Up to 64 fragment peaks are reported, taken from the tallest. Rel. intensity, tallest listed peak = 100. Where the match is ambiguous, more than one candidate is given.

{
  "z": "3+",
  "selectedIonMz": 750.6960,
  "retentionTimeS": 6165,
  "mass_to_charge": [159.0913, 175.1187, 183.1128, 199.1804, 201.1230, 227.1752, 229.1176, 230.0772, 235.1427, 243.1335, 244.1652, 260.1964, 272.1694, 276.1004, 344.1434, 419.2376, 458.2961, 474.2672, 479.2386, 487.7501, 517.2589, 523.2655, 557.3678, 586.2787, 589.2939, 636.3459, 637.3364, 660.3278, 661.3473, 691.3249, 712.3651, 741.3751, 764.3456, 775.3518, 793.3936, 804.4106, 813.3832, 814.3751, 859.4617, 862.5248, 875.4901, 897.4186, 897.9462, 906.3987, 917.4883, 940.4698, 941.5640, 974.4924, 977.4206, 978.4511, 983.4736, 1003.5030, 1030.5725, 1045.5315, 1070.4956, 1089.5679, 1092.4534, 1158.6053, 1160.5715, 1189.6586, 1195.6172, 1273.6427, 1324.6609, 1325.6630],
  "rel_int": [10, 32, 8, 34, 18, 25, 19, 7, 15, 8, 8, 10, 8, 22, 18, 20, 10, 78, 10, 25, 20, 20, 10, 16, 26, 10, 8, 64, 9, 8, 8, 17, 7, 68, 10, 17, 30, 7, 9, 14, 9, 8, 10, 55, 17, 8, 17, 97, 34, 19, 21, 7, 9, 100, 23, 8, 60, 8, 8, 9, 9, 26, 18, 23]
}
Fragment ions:
175.1187: y1 +R
474.2672: y4 +GIE
589.2939: y5 +D
660.3278: y6 +A
775.3518: y7 +D
906.3987: y8 +M
977.4206: y9 +A
1092.4534: y10 +D
419.2376: b3 +YVR
859.4617: b7
974.4924: b8 +D
487.7501: b8++
1045.5315: b9 +A
523.2655: b9++
1158.6053: b10 +I
1273.6427: b11 +D
637.3364: b11++
479.2386: b8-NH3++
235.1427: a2
201.1230: int ID-CO
229.1176: int ID
243.1335: int IE
Leading candidate: YVRPLTEDAIDAMDADGIER
Probability: 99%
Monoisotopic mass: 2249.0634 Da | Error: +1.2 ppm | Backbone bonds with an ion: 12 of 19 | Observed mass: 2249.066 Da

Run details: The sample was taken from Mytilus edulis. Experimental condition: material: digestive gland mitochondria; extract: phosphoprotein enrichment; treatment: hypoxia-reoxygenation (10 min anoxia, 15 min reoxygenation). Digestion: trypsin. Acquired on Q Exactive.